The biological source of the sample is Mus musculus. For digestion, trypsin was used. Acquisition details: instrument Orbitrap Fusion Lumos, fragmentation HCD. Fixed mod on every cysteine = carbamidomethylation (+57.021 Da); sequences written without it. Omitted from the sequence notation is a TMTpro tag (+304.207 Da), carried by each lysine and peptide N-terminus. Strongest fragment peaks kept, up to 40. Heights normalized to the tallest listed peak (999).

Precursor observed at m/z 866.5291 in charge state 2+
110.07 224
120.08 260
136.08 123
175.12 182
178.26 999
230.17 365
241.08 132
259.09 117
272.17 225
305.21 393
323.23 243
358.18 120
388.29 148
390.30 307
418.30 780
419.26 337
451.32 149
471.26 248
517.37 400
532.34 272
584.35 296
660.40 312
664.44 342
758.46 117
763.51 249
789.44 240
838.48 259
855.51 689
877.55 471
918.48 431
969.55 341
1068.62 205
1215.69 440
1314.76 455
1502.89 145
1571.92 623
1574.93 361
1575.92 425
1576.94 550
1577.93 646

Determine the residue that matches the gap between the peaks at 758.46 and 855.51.
It works out to 97.05, which fits proline (P) (residue mass 97.05).

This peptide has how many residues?
Residues: 12.

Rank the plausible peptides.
{"LVFVNPPYLLPR": "very high"}

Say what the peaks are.
| m/z | ion |
|---|---|
| 120.08 | Imm-F |
| 136.08 | Imm-Y |
| 175.12 | y1 |
| 272.17 | y2 |
| 305.21 | cleaved tag |
| 358.18 | internal PPY |
| 390.30 | a1 |
| 418.30 | b1 |
| 471.26 | internal PPYL |
| 517.37 | b2 |
| 584.35 | internal PPYLL |
| 664.44 | b3 |
| 758.46 | y6 |
| 763.51 | b4 |
| 838.48 | y7-17 |
| 855.51 | y7 |
| 877.55 | b5 |
| 969.55 | y8 |
| 1068.62 | y9 |
| 1215.69 | y10 |
| 1314.76 | y11 |

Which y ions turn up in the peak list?
y1, y2, y6, y7, y8, y9, y10 and y11.